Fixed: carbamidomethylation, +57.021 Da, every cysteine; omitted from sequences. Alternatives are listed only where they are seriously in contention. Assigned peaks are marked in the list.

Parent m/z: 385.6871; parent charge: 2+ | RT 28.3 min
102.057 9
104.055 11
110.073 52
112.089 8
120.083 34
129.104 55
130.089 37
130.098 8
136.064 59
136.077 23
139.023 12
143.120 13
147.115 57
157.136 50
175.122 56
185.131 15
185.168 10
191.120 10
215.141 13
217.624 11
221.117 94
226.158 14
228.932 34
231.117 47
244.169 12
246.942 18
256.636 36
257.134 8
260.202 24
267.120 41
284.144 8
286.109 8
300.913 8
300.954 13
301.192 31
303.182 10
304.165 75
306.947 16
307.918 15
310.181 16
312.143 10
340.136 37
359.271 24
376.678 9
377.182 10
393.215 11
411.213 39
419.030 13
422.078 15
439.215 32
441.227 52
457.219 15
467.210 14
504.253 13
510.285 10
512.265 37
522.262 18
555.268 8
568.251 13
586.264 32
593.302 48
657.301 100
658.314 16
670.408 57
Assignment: no peptide assigned
Measured neutral mass: 769.360 Da

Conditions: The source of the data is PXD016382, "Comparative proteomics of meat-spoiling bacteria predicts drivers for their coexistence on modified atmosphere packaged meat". Recorded for this sample: material: bacterial cells; medium: meat simulation medium; time: exponential growth phase. Digest: trypsin. Run on Q Exactive HF-X, fragmented with HCD.